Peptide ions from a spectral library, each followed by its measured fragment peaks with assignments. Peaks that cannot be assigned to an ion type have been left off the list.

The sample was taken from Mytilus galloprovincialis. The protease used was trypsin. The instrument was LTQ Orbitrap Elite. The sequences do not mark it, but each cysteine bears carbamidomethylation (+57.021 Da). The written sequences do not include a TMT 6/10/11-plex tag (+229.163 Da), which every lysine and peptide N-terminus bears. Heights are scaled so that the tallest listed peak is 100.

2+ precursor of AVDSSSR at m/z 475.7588
BEGIN PEAKS
112.087|12 imm. R-NH3
158.092|30 y1-NH3
175.119|61 y1
230.170|58 whole tag
245.124|29 y2-NH3
262.151|10 y2
273.213|21 a1
301.207|27 b1
332.157|8 y3-NH3
349.184|5 y3
372.281|7 a2
400.275|18 b2
418.204|11 y4-H2O
436.215|100 y4
515.303|87 b3
534.213|9 y5-NH3
551.241|20 y5
574.340|10 a4
584.327|6 b4-H2O
602.334|38 b4
650.311|22 y6
661.373|17 a5
671.355|18 b5-H2O
689.365|30 b5
950.511|12 p
END PEAKS
Match confidence: confident, 99%

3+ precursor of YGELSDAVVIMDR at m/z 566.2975
BEGIN PEAKS
175.119|18 y1
230.171|14 whole tag
450.255|9 b2
534.270|27 y4
579.298|63 b3
633.339|75 y5
894.441|100 b6
965.476|50 b7
1064.538|17 b8
END PEAKS
Match confidence: confident, 99%

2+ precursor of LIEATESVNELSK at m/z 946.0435
BEGIN PEAKS
230.170|100 whole tag
315.259|27 a1
343.254|60 b1
376.274|28 y1
428.344|12 a2
456.337|24 b2
463.306|30 y2
576.392|25 y3
585.383|59 b3
656.416|15 b4
757.464|17 b5
819.478|32 y5
886.503|22 b6
918.543|12 y6
955.525|10 b7-H2O
973.539|49 b7
1005.576|24 y7
1054.590|8 b8-H2O
1072.608|12 b8
1134.616|16 y8
1186.648|14 b9
1235.662|22 y9
1306.699|12 y10
1315.691|31 b10
1435.739|23 y11
1548.826|25 y12
END PEAKS
Match confidence: confident, 99%

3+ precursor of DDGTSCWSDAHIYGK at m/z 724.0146
BEGIN PEAKS
110.071|61 imm. H
133.043|6 imm. C(cam)
136.076|3 imm. Y
159.092|39 imm. W
181.108|6 AH-CO internal
209.103|9 AH internal
223.155|14 HI-CO internal
230.170|42 whole tag
251.150|4 HI internal
345.197|4 b1
376.276|19 y1
433.297|29 y2
460.224|12 b2
517.245|5 b3
590.297|5 a4
596.360|100 y3
600.283|3 b4-H2O
618.293|16 b4
677.328|6 a5
687.314|8 b5-H2O
705.325|22 b5
709.445|50 y4
837.359|18 a6
846.503|12 y5
847.346|5 b6-H2O
865.356|44 b6
917.537|3 y6
1023.434|9 a7
1032.576|10 y7
1051.433|10 b7
1119.596|3 y8
1138.463|3 b8
1235.483|5 b9-H2O
1253.495|80 b9
1296.534|5 a10
1324.530|43 b10
END PEAKS
Match confidence: confident, 99%